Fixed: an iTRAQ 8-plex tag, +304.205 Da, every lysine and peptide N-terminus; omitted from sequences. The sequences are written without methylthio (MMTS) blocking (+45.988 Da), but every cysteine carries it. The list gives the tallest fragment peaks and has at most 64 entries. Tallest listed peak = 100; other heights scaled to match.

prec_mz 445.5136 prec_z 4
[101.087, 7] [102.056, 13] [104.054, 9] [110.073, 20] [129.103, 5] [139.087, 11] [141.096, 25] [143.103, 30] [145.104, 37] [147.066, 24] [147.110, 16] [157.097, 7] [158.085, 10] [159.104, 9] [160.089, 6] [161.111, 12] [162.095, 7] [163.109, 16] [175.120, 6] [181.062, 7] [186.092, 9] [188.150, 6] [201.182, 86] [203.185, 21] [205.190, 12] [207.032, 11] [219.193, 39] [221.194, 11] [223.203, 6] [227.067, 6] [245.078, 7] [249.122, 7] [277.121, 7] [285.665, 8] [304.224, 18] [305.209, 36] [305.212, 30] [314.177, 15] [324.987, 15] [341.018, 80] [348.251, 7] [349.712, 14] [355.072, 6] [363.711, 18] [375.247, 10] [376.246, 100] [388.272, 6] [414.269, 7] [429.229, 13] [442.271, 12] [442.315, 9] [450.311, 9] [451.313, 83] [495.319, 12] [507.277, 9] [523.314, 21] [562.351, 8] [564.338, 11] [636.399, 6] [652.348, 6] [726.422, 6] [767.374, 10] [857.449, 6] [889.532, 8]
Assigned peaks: 451.31 [y1 +K] | 442.32 [y2^2+ +K] | 564.34 [y4^2+ +DE] | 376.25 [b1 +A] | 523.31 [b2 +F] | 652.35 [b3 +E] | 767.37 [b4 +D] | 348.25 [a1] | 495.32 [a2] | 305.21 [cleaved tag]
Matches:
1) AFEDEKK [99%]
Mods: only the fixed ones
Calculated mass: 1778.0342 Da
Bond coverage: 6 of 6
Source protein: Proliferation-associated protein 2G4 (PA2G4, Q9UQ80)
Neutral mass: 1778.025 Da

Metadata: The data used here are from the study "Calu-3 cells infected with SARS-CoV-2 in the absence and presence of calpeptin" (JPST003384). Derived from Homo sapiens. Experimental condition: strain: Calu-3; material: cells. The proteins were cleaved with trypsin. Data were collected on TripleTOF 5600.